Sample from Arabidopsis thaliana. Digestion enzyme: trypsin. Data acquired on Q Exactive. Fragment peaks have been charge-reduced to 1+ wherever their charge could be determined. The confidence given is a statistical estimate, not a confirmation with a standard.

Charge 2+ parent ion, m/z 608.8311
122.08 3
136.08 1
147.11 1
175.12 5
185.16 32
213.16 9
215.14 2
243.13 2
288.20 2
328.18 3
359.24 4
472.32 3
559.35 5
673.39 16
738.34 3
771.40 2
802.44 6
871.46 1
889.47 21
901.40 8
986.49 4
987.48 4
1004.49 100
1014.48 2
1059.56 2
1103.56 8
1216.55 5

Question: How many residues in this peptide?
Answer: 11 residues long.

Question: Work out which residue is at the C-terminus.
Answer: Arginine, i.e. R.

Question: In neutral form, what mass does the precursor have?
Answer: 1215.648 Da, calculated as (m/z − 1.00728) × 2.

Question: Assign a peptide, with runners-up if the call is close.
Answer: LVDSENSLAIR - confident, 99%

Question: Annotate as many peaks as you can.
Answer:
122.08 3 ?
136.08 1 ?
147.11 1 ?
175.12 5 y1+
185.16 32 a2+
213.16 9 b2+
215.14 2 ?
243.13 2 ?
288.20 2 y2+
328.18 3 b3+
359.24 4 y3+
472.32 3 y4+
559.35 5 y5+
673.39 16 y6+
738.34 3 ?
771.40 2 ?
802.44 6 y7+
871.46 1 y8-H2O+
889.47 21 y8+
901.40 8 ?
986.49 4 y9-H2O+
987.48 4 y9-NH3+
1004.49 100 y9+
1014.48 2 ?
1059.56 2 ?
1103.56 8 y10+
1216.55 5 ?

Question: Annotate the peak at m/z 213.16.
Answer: m/z 213.16 is b2+: the first 2 residues (LV), charge 1+.

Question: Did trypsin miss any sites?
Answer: None were missed.

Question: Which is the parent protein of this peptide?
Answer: Protein TPLATE (TPLATE, F4J8D3), residues 208 to 218; number of other genes with the same peptide: 1.

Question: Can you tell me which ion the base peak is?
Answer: m/z 1004.49 is y9+: the last 9 residues (DSENSLAIR), charge 1+.